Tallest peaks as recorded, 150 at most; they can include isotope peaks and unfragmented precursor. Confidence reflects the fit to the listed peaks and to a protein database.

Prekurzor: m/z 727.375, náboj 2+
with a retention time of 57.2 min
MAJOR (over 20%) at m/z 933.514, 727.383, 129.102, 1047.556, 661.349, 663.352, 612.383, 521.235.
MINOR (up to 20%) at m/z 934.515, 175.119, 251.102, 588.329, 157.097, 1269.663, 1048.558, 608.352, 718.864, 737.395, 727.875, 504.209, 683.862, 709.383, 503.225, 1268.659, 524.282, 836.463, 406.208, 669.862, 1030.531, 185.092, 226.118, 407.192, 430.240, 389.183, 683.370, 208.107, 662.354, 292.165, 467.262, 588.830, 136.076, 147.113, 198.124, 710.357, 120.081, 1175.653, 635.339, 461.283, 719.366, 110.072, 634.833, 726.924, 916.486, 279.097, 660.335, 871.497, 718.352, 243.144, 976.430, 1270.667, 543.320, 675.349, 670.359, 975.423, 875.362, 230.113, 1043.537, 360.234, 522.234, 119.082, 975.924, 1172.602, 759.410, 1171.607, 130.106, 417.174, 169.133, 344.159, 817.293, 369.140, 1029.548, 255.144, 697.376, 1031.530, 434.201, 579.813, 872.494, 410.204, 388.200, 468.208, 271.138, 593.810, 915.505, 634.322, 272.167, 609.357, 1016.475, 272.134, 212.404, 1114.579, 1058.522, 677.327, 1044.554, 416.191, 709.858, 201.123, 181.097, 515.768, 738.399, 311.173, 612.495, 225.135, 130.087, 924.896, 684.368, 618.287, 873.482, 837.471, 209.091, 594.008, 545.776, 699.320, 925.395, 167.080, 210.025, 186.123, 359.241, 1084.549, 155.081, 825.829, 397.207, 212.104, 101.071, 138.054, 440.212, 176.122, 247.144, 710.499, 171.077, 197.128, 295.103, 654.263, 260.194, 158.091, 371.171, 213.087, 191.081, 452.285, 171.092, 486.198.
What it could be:
1) DYKNPVEFTGKR | near certain, 99%
Mods: none
Explained intensity: 50%
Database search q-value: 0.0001
What each peak is: {"120.08": "Imm-F", "136.08": "Imm-Y", "158.09": "y1-NH3", "169.13": "int(PV-CO)", "175.12": "y1", "176.12": "y1 13C", "186.12": "int(GK)", "197.13": "int(PV)", "212.10": "int(NP)", "243.14": "int(KN)", "251.10": "a2", "279.10": "b2", "292.17": "int(YK)", "311.17": "int(NPV)", "360.23": "y3", "389.18": "b3-H2O", "406.21": "int(YKN)", "407.19": "b3", "440.21": "int(NPVE)", "461.28": "y4", "467.26": "y8²⁺", "503.23": "b4-H2O", "504.21": "b4-NH3", "515.77": "y9-NH3²⁺", "521.24": "b4", "522.23": "b4 13C", "524.28": "y9²⁺", "579.81": "y10-NH3²⁺", "588.33": "y10²⁺", "588.83": "y10²⁺ 13C", "608.35": "y5", "609.36": "y5 13C", "618.29": "b5", "661.35": "y11-NH3²⁺", "669.86": "y11²⁺", "670.36": "y11²⁺ 13C", "718.86": "prec-NH3²⁺", "719.37": "prec-NH3²⁺ 13C", "737.40": "y6", "738.40": "y6 13C", "836.46": "y7", "837.47": "y7 13C", "915.51": "y8-H2O", "916.49": "y8-NH3", "933.51": "y8", "934.52": "y8 13C", "1029.55": "y9-H2O", "1030.53": "y9-NH3", "1031.53": "y9-NH3 13C", "1047.56": "y9", "1048.56": "y9 13C", "1175.65": "y10"}

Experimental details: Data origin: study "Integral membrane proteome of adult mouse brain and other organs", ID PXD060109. The sample under study is from Mus musculus. The sample: genotype: wild type; material: intestine; extract: integral membrane fraction (carbonate-extracted); time: adult. Protease used: trypsin.